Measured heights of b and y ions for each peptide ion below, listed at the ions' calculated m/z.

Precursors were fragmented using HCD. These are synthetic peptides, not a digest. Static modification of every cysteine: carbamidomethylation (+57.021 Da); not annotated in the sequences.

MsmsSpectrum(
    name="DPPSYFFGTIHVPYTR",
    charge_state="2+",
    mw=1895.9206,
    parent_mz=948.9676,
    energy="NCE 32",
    mz_values=[175.119, 213.087, 276.167, 310.140, 397.172, 439.230, 522.285, 536.283, 560.235, 595.819, 635.351, 669.354, 707.304, 750.885, 772.410, 794.401, 842.928, 854.372, 885.494, 891.454, 911.393, 986.542, 1012.441, 1043.563, 1125.525, 1190.632, 1262.584, 1337.700, 1361.652, 1500.763, 1587.795, 1684.848],
    intensity_values=[9, 22, 3, 9, 9, 2, 1, 100, 6, 3, 18, 4, 12, 4, 30, 3, 16, 8, 12, 93, 3, 9, 3, 40, 2, 38, 5, 32, 4, 10, 13, 21],
    annotation=["y1", "b2", "y2", "b3", "b4", "y3", "y9^2", "y4", "b5", "y10^2", "y5", "y11^2", "b6", "y12^2", "y6", "y13^2", "y14^2", "b7", "y7", "y15^2", "b8", "y8", "b9", "y9", "b10", "y10", "b11", "y11", "b12", "y12", "y13", "y14"]
)

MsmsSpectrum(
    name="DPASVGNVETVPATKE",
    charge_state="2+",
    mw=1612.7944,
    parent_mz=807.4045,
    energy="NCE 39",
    mz_values=[148.060, 213.087, 276.155, 284.124, 371.156, 377.203, 448.240, 470.225, 545.293, 641.289, 644.361, 740.357, 745.409, 874.452, 973.520, 1144.584, 1243.653],
    intensity_values=[2, 52, 31, 48, 23, 27, 10, 4, 100, 5, 6, 5, 3, 2, 2, 4, 2],
    annotation=["y1", "b2", "y2", "b3", "b4", "y3", "y4", "b5", "y5", "b7", "y6", "b8", "y7", "y8", "y9", "y11", "y12"]
)

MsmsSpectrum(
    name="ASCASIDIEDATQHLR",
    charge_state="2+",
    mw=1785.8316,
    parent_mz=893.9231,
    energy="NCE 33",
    mz_values=[159.076, 175.119, 288.203, 319.107, 390.144, 425.262, 477.176, 541.783, 553.320, 590.260, 599.297, 654.368, 655.839, 699.355, 705.287, 725.405, 734.873, 814.888, 818.371, 840.432, 858.404, 969.475, 1082.559, 1197.586, 1310.670, 1397.702, 1468.739],
    intensity_values=[8, 25, 15, 41, 14, 18, 15, 3, 10, 3, 3, 14, 3, 5, 9, 48, 5, 4, 2, 36, 2, 65, 46, 100, 32, 40, 15],
    annotation=["b2", "y1", "y2", "b3", "b4", "y3", "b5", "y9^2", "y4", "b6", "y10^2", "y5", "y11^2", "y12^2", "b7", "y6", "y13^2", "y14^2", "b8", "y7", "y15^2", "y8", "y9", "y10", "y11", "y12", "y13"]
)